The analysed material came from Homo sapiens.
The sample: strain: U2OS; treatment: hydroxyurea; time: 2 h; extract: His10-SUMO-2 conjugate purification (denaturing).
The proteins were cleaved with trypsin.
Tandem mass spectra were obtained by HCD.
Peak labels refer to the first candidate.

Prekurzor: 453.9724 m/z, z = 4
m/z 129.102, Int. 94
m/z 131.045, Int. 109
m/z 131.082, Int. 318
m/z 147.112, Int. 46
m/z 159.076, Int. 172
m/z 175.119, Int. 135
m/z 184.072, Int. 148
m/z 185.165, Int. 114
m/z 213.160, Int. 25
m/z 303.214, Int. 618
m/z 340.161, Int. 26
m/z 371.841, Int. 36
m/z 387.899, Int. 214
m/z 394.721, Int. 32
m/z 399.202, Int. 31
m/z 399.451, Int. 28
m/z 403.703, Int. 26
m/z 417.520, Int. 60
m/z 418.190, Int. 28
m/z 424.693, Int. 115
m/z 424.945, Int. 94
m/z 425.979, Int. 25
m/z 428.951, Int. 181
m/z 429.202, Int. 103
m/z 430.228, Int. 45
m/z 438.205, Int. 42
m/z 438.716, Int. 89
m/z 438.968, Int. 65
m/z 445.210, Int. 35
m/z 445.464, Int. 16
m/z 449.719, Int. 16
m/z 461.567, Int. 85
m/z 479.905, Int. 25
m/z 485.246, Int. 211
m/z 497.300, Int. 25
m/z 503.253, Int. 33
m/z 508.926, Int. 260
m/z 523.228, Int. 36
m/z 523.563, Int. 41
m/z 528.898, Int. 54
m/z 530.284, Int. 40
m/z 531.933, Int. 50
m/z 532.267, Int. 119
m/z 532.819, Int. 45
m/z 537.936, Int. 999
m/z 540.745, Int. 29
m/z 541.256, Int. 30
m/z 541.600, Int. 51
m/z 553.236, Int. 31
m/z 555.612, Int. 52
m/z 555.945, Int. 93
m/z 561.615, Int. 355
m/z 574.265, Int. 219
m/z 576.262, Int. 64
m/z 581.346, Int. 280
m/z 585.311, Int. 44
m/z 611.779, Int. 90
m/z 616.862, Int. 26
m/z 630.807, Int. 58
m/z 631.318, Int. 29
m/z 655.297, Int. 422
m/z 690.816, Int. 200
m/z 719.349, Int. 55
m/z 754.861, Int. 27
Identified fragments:
  175.12 y(1)+
  303.21 y(2)+
  394.72 y(6)++
  530.28 y(8)++
  461.57 y(11)+++
  485.25 y(12)+++
  508.93 y(13)+++
  537.94 y(14)+++
  403.70 y(14)++++
  561.62 y(15)+++
  131.05 b(1)+
  184.07 b(2)-H2O+
  449.72 prec-NH3++++
  131.08 internal AS-CO
  159.08 internal AS
Hits:
- (carb)-SASAAAHDRDRDVDKR, 99%
PTMs: carbamylation on the N-terminus | Chemical formula: C70H117N29O28 | Calculated mass: 1811.8623 Da | Bonds covered: 9 of 15 | Taxon: Homo sapiens | Order taken from the database: A6-D8, R9-D10, R11-D14